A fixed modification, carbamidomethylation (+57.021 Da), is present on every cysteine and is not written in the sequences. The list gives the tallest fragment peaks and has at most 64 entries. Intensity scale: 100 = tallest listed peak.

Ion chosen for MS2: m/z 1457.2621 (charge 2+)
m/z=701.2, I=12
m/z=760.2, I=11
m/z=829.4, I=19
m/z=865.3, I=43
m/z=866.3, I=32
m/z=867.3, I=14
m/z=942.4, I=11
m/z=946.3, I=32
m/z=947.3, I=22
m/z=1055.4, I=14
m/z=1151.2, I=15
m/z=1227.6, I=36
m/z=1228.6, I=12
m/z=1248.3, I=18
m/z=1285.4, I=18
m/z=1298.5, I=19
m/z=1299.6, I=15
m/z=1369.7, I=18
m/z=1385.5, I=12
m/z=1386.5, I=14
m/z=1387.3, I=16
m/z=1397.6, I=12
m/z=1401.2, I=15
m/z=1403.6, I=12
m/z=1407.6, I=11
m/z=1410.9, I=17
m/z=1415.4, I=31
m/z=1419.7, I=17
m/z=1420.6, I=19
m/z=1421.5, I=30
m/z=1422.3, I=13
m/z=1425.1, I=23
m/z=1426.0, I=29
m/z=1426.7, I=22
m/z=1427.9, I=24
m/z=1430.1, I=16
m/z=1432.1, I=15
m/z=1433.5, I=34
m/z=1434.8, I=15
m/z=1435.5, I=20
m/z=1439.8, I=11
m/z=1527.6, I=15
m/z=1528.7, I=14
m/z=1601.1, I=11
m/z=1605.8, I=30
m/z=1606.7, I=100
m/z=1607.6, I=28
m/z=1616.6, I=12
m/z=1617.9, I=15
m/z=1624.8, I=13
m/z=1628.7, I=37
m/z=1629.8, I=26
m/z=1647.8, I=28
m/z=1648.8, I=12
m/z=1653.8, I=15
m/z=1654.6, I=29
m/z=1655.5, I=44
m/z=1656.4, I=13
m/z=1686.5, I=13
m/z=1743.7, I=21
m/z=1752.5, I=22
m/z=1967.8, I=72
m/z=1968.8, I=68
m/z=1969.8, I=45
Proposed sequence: AAEEVIFGEPEITTGAAGDLLQITQIAR
Probability correct: 99%
Other contenders: none
Share of listed intensity explained: 29%
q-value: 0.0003
Neutral mass: 2912.510 Da
Order not shown by the fragments: A2-I6, G8-E9, P10-I12, I23-R28
Fragment ions: 1628.7 (y16); 1227.6 (y11); 946.3 (b9); 1421.5 (y27++); 1629.8 (y16 iso1); 1427.9 (y14 iso1); 1426.7 (y14); 947.3 (b9 iso1); 1743.7 (b18); 829.4 (y7); 1285.4 (b12); 1369.7 (y13); 1527.6 (y15); 1151.2 (y22++); 1055.4 (y9); 1386.5 (b13); 1528.7 (y15 iso1); 701.2 (y6); 1228.6 (y11 iso1); 760.2 (b7); 942.4 (y8)

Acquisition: Proteolysis: trypsin. Fragmentation technique: CID. The fragment scans are low resolution (about ±0.5 m/z).